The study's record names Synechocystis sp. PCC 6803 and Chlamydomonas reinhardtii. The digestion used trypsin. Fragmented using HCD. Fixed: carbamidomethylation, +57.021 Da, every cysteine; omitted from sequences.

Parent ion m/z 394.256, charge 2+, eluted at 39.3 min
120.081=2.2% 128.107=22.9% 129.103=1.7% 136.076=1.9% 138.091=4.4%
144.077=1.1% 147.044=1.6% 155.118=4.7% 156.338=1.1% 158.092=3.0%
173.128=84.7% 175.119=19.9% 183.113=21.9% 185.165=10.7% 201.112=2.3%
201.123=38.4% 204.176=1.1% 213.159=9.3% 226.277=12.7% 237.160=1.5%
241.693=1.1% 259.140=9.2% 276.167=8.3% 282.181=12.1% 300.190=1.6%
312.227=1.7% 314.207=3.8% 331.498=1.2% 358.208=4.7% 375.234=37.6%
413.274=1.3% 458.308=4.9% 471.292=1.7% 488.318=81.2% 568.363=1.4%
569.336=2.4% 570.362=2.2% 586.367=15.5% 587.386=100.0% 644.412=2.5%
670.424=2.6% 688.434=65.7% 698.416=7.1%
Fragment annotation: 587.386 -> y5, 173.128 -> a2, 488.318 -> y4, 688.434 -> y6, 201.123 -> b2, 375.234 -> y3, 183.113 -> b2-H2O, 175.119 -> y1, 282.181 -> b3-H2O, 185.165 -> internal VL-CO, 213.159 -> internal VL, 259.140 -> y2-NH3, 276.167 -> y2, 358.208 -> y3-NH3, 314.207 -> internal TVL, 158.092 -> y1-NH3, 670.424 -> y6-H2O, 570.362 -> y5-NH3, 471.292 -> y4-NH3, 312.227 -> internal VLV, 300.190 -> b3, 413.274 -> b4
Proposed sequence: VTVLVTR 99%
Mods: none
Molecular formula: C35H66N10O10
Theoretical neutral mass: 786.4963 Da
Backbone bonds with an ion: 6 of 6
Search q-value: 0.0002
Measured neutral mass: 786.497 Da
Order taken from the database: none